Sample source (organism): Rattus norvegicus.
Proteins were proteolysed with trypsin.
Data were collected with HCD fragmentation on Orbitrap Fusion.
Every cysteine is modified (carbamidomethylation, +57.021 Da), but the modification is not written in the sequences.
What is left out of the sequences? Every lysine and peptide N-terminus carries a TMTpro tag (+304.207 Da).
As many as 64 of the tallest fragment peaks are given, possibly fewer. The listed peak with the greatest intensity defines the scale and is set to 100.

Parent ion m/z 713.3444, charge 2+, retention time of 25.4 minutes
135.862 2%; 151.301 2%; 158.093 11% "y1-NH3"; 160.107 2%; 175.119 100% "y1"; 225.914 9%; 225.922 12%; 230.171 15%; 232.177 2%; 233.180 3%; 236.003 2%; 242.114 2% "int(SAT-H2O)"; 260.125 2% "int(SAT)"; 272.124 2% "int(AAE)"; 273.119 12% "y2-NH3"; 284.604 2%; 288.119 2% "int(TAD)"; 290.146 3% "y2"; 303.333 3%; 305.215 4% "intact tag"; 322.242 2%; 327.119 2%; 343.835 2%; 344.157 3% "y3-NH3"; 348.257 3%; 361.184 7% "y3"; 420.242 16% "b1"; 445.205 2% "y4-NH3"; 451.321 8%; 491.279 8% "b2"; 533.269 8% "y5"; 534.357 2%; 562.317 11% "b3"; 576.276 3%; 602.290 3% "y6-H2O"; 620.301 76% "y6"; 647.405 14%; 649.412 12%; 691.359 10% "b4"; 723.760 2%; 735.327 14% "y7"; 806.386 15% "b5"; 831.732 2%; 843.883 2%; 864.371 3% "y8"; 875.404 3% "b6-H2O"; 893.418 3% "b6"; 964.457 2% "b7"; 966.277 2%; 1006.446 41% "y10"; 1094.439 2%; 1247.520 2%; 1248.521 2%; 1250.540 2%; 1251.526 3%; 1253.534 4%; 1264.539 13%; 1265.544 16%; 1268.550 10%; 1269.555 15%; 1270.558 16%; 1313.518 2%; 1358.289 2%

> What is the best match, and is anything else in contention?
DAAEDSATADR
P(correct): 99%